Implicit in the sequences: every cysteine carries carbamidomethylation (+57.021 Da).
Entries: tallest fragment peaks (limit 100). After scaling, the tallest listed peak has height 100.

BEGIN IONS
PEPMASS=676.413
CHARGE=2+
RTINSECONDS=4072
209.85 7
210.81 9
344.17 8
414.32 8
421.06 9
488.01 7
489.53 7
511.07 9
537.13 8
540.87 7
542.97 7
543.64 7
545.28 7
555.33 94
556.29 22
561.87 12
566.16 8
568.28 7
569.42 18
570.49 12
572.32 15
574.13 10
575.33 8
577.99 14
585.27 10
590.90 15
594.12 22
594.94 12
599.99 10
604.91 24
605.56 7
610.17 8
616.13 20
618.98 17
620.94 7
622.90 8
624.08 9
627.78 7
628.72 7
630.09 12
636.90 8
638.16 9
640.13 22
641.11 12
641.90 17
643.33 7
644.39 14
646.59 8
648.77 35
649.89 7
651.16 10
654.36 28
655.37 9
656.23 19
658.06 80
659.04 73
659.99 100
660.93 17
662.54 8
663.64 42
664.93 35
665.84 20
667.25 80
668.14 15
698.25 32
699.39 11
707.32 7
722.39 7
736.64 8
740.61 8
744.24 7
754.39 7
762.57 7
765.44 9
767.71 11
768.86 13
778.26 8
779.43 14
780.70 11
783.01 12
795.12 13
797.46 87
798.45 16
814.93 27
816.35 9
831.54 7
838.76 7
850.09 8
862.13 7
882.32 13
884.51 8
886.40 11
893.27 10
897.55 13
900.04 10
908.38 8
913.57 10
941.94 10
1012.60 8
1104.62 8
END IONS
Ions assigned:
555.33 y5+
654.36 y6+
585.27 b6+
698.25 b7+
797.46 b8+
1104.62 b11+
344.17 y3-NH3+
779.43 b8-H2O+
667.25 p-H2O++
556.29 y5+ M+1
655.37 y6+ M+1
699.39 b7+ M+1
798.45 b8+ M+1
Proposed peptides:
* SGVVLELVPPLTK - strong
Molecular formula: C63H110N14O18
Calculated mass: 1350.8123 Da
Share of listed intensity explained: 25%
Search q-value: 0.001
Order not shown by the fragments: S1-E6, P9-L11, T12-K13

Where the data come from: The protein sample was treated with trypsin for digestion. The fragments were produced by CID. MS2 resolution: low (0.5 m/z tolerance).